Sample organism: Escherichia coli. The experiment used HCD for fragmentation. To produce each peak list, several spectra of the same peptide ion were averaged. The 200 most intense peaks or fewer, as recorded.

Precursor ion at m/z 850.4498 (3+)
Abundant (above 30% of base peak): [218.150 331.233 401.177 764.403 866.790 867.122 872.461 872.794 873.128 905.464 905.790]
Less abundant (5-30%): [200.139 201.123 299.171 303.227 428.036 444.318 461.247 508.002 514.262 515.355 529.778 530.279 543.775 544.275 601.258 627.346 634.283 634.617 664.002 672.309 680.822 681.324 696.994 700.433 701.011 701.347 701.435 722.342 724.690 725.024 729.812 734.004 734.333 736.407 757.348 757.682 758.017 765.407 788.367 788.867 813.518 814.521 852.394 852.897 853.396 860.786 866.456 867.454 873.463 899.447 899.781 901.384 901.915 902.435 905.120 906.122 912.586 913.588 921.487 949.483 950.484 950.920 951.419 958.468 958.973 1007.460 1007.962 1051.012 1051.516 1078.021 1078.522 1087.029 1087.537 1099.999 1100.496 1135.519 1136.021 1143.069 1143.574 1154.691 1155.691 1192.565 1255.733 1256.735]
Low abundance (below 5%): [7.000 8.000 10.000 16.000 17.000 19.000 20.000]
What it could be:
1) REDLLHGGAH[Phospho]KTNQVLGQALLAK | almost certain
Mods: phosphorylation on H10
Theoretical neutral mass: 2548.3275 Da
Share of listed intensity explained: 25%
Annotated peaks: 200.139 y2-18 | 201.123 y2-17 | 218.150 y2 | 299.171 LGQ internal | 331.233 y3 | 401.177 b3 | 444.318 y4 | 514.262 b4 | 515.355 y5 | 627.346 b5 | 700.433 y7 | 701.435 y7 isotope | 736.407 a6 | 764.403 b6 | 765.407 b6 isotope | 813.518 y8 | 814.521 y8 isotope | 912.586 y9 | 913.588 y9 isotope | 921.487 a9 | 949.483 b9 | 950.484 b9 isotope | 1154.691 y11 | 1155.691 y11 isotope | 1255.733 y12 | 1256.735 y12 isotope